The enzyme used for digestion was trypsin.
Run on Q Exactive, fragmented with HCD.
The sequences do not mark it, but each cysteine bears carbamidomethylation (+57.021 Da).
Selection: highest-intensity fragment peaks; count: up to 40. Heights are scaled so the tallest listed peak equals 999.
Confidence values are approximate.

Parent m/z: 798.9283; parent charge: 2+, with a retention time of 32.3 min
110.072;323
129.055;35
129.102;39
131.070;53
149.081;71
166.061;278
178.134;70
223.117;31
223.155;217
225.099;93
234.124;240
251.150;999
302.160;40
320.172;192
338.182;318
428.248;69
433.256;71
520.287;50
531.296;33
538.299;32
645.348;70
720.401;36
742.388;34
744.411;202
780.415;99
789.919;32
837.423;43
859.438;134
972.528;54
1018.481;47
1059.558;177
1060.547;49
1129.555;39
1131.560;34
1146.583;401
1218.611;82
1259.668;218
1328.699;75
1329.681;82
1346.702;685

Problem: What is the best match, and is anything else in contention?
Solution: LHSISSIDVNGGNRK
ID confidence: high
Lower-ranked matches: none in contention

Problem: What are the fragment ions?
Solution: 110.072 imm. H; 129.102 y1-18; 223.155 a2; 225.099 int HS; 251.150 b2; 320.172 b3-18; 338.182 b3; 433.256 b4-18; 520.287 b5-18; 531.296 y5; 538.299 b5; 645.348 y6; 720.401 b7-18; 742.388 y14^2+; 744.411 y7; 789.919 prec-18^2+; 859.438 y8; 972.528 y9; 1059.558 y10; 1129.555 y11-17; 1146.583 y11; 1259.668 y12; 1328.699 y13-18; 1329.681 y13-17; 1346.702 y13

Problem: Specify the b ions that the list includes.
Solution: b2, b3 and b5.

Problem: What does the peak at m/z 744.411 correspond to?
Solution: The ion y7 accounts for m/z 744.411: the last 7 residues (VNGGNRK), charge 1+.